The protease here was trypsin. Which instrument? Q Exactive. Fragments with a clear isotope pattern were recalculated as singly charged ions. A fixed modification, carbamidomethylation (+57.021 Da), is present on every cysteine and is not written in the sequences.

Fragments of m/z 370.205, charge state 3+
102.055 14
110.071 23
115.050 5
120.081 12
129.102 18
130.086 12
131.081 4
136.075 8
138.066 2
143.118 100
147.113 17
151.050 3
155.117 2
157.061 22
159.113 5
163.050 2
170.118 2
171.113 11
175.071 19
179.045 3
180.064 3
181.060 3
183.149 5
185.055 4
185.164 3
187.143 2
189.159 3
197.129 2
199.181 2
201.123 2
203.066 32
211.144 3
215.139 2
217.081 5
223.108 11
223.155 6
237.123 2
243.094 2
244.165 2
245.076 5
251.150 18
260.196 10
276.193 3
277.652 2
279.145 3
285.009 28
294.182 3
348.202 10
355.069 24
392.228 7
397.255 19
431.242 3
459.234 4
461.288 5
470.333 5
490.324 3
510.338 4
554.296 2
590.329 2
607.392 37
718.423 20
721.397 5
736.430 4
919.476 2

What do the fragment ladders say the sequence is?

The precursor appears at m/z 370.205 with charge 3+; its neutral mass is 1107.593 Da.

y ions: C-terminus first, starting mass water plus a proton (19.018):
y1 147.113: +128.095 = K
y2 260.196: +113.083 = L/I
y3 397.255: +137.059 = H
y4 510.338: +113.083 = L/I
y5 607.392: +97.054 = P
y6 736.430: +129.038 = E
Taking the last y ion from MH+ leaves 372.17 = a gap consistent with W + W

Reading, N- to C-terminus: <gap 372.17>EPLHLK (unresolved stretches are given as masses). L stands for leucine or isoleucine, which have the same mass.

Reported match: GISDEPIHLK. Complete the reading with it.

GISD accounts for the 372.17 gap (calc. 372.164).
The peptide's calculated mass is 1107.592 Da.

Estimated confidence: very strong
Fragment annotation: {"immonium E": 102.055, "immonium H": 110.071, "y1-H2O": 129.102, "y1-NH3": 130.086, "a2": 143.118, "y1": 147.113, "b2": 171.113, "internal SD-CO": 175.071, "internal PI-CO": 183.149, "internal SD-H2O": 185.055, "internal IS": 201.123, "internal SD": 203.066, "internal PI": 211.144, "internal DE-CO": 217.081, "internal IH-CO": 223.155, "internal DE": 245.076, "internal IH": 251.150, "y2": 260.196, "internal PIH": 348.202, "y3": 397.255, "internal PIHL": 461.288, "y4": 510.338, "y5": 607.392, "y6-H2O": 718.423, "y6": 736.430}